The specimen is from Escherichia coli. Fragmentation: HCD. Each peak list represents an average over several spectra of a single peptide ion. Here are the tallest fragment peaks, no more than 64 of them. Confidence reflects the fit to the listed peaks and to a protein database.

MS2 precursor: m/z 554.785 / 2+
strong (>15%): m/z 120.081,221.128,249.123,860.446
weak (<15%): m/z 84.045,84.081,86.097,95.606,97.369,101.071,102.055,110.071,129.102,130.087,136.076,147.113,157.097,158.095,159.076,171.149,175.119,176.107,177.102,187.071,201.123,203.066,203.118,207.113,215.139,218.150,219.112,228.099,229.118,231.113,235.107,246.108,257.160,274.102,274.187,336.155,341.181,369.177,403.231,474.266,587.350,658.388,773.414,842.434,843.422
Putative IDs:
1. TFSN[Deamidated]AIAEVR, probability 0.99
Mods: deamidation on N4
Matched intensity: 85%
Cleavages seen: 8 of 9
From protein: Bifunctional protein PutA (putA, P09546)
Protein positions: 735-744
Organism: Escherichia coli
Residues whose order the peaks leave open: T1-F2
Identified fragments:
mz,ion
221.128,a2
860.446,y8
120.081,imm. F
249.123,b2
86.097,imm. L/I
658.388,y6
274.187,y2
587.350,y5
773.414,y7
474.266,y4
175.119,y1
201.123,int(EV-CO)
84.045,imm. E-H2O
229.118,int(EV)
102.055,imm. E
187.071,int(N[Deamidated]A)
159.076,int(N[Deamidated]A-CO)
336.155,b3
274.102,int(SN[Deamidated]A)
207.113,int(FS-CO)
235.107,int(FS)
203.066,int(SN[Deamidated])
842.434,y8-H2O
403.231,y3
231.113,b2-H2O
843.422,y8-NH3
257.160,y2-NH3